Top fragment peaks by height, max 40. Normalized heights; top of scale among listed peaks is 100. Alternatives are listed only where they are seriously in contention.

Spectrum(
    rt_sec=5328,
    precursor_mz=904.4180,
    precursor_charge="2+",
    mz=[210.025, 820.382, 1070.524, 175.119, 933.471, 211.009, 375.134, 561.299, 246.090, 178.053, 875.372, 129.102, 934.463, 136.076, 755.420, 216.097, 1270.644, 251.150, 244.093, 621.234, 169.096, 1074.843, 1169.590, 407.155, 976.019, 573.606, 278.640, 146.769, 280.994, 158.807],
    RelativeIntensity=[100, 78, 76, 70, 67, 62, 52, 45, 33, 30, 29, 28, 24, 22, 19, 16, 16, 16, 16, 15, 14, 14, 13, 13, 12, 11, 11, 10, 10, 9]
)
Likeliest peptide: MNEYTVHLGSDTLGDR (confident)
Molecular formula: C75H118N22O28S
Calculated mass: 1806.8207 Da
Cleavages seen: 9 of 15
Species: Homo sapiens
Observed mass: 1806.821 Da
Residues the ladder does not order: M1-N2, G9-D11, T12-D15
Peak assignments:
820.38 y8
1070.52 y10
175.12 y1
933.47 y9
375.13 b3
561.30 y5
246.09 b2
875.37 b7
136.08 imm Y
216.10 internal-NE-28
1270.64 y12
251.15 internal-HL
244.09 internal-NE
621.23 b5-18
1169.59 y11
407.16 internal-NEY

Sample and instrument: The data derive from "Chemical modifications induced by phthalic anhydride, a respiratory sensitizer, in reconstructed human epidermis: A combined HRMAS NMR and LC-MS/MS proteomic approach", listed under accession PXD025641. Sample from Homo sapiens. Experimental condition: material: reconstructed human epidermis; treatment: phthalic anhydride (13C). The enzyme used for digestion was trypsin. Run on Q Exactive HF.